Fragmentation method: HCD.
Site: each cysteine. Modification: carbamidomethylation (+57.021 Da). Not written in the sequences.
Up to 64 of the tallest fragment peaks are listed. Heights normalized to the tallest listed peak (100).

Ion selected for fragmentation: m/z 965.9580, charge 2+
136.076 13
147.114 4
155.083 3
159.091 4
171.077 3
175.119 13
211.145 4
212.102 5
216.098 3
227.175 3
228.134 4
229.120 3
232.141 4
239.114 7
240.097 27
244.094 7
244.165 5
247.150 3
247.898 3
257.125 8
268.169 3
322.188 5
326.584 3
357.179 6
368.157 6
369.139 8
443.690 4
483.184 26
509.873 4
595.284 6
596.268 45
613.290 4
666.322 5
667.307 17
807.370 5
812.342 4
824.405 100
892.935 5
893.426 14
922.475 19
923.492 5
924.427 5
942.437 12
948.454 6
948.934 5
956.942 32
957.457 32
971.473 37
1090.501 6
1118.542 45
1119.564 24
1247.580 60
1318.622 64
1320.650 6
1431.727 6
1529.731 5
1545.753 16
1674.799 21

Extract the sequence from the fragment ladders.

At charge 2+, a precursor m/z of 965.9580 gives a neutral mass of 1929.901 Da.

y-ion ladder, read starting at the C-terminus, from H2O plus a proton (19.018):
y1 175.119: +156.101 = R
y2 322.188: +147.069 = F
y? 824.405: +502.217 = an unread stretch
y? 971.473: +147.068 = F
y? 1118.542: +147.069 = F
y? 1247.580: +129.038 = E
y? 1318.622: +71.042 = A
y? 1545.753: +227.131 = maybe A + R, or L/I + N, or Q + V; order not shown
y? 1674.799: +129.046 = E
Subtract the last y ion from the whole peptide (MH+): 256.11 = maybe Q + Q

We read the b series from the N-terminus, starting from a proton (1.007):
b2 257.125: +256.118 = maybe Q + Q
b? 613.290: +356.165 = an unread stretch

Reading, N- to C-terminus: (256.118 Da)E(227.131 Da)AEFF(502.217 Da)FR (unresolved stretches are given as masses).

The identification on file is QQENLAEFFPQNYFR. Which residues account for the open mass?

QQ weighs 256.117, for the gap of 256.118.
NL weighs 227.127, for the gap of 227.131.
PQNY weighs 502.218, for the gap of 502.217.
Peptide mass: 1929.901 Da (calculated).

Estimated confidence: 0.99
Fragment assignments: 824.405 y6, 1318.622 y10, 1247.580 y9, 1118.542 y8, 596.268 b5-NH3, 971.473 y7, 240.097 b2-NH3, 483.184 b4-NH3, 1674.799 y13, 667.307 b6-NH3, 1545.753 y12, 175.119 y1, 136.076 imm Y, 942.437 b8-H2O, 257.125 b2, 369.139 b3-NH3, 239.114 b2-H2O, 244.094 EN internal, 595.284 b5-H2O, 368.157 b3-H2O, 357.179 ENL internal, 666.322 b6-H2O, 322.188 y2, 228.134 NL internal, 613.290 b5, 216.098 EN-CO internal